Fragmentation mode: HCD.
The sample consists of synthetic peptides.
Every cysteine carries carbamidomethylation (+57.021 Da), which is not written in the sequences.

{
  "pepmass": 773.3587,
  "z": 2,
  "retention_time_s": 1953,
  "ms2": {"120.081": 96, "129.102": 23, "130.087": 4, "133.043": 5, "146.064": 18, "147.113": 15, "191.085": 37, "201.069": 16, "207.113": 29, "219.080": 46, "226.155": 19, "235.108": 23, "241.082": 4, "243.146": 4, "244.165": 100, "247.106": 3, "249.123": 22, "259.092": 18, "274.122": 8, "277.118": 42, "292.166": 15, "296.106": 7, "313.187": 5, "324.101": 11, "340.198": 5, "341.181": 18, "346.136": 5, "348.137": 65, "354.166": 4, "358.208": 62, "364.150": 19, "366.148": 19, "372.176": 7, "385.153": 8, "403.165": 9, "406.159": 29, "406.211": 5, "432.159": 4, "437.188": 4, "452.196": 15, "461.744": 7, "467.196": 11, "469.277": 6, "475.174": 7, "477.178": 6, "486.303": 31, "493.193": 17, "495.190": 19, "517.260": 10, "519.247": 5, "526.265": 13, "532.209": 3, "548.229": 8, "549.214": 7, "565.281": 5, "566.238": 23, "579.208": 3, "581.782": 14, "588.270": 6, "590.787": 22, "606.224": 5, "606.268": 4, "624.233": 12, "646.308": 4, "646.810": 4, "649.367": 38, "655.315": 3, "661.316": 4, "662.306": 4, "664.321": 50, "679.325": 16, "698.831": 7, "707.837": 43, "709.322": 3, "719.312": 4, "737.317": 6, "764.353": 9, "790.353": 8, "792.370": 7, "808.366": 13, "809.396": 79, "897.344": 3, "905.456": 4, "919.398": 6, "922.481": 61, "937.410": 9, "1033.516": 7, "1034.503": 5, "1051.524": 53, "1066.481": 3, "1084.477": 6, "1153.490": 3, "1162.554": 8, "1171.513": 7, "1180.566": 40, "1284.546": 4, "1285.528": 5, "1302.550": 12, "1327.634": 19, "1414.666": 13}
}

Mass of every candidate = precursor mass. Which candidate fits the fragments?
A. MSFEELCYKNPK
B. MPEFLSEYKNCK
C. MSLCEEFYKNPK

Answer: A, MSFEELCYKNPK. Matched fragment ions of the b and y series: 23 for A, 3 for B and 12 for C.

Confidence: 99%
Fragment annotation:
m/z 120.081: immonium F
m/z 129.102: y1-H2O
m/z 130.087: y1-NH3
m/z 133.043: immonium C(cam)
m/z 147.113: y1
m/z 191.085: a2
m/z 201.069: b2-H2O
m/z 207.113: int SF-CO
m/z 219.080: b2
m/z 226.155: y2-H2O
m/z 235.108: int SF
m/z 241.082: int EE-H2O
m/z 243.146: int KN
m/z 244.165: y2
m/z 249.123: int FE-CO
m/z 259.092: int EE
m/z 274.122: int LC
m/z 277.118: int FE
m/z 292.166: int YK
m/z 296.106: int CY-CO
m/z 324.101: int CY
m/z 340.198: y3-H2O
m/z 341.181: y3-NH3
m/z 348.137: b3-H2O
m/z 354.166: int EEL-H2O
m/z 358.208: y3
m/z 364.150: int SFE
m/z 366.148: b3
m/z 372.176: int EEL
m/z 385.153: int ELC-H2O
m/z 403.165: int ELC
m/z 406.159: int FEE
m/z 406.211: int YKN
m/z 437.188: int LCY
m/z 452.196: int CYK
m/z 461.744: y7++
m/z 467.196: a4
m/z 469.277: y4-NH3
m/z 477.178: b4-H2O
m/z 486.303: y4
m/z 493.193: int SFEE
m/z 495.190: b4
m/z 517.260: y8-H2O++
m/z 519.247: int FEEL
m/z 526.265: y8++
m/z 532.209: int EELC
m/z 565.281: int LCYK
m/z 566.238: int CYKN
m/z 581.782: y9-H2O++
m/z 590.787: y9++
m/z 606.224: b5-H2O
m/z 624.233: b5
m/z 649.367: y5
m/z 655.315: y10-H2O++
m/z 664.321: y10++
m/z 698.831: y11-H2O++
m/z 707.837: y11++
m/z 709.322: a6
m/z 719.312: b6-H2O
m/z 737.317: b6
m/z 764.353: precursor-H2O++
m/z 792.370: y6-NH3
m/z 809.396: y6
m/z 897.344: b7
m/z 905.456: y7-NH3
m/z 922.481: y7
m/z 1033.516: y8-H2O
m/z 1034.503: y8-NH3
m/z 1051.524: y8
m/z 1162.554: y9-H2O
m/z 1180.566: y9
m/z 1284.546: b10-H2O
m/z 1285.528: b10-NH3
m/z 1302.550: b10
m/z 1327.634: y10
m/z 1414.666: y11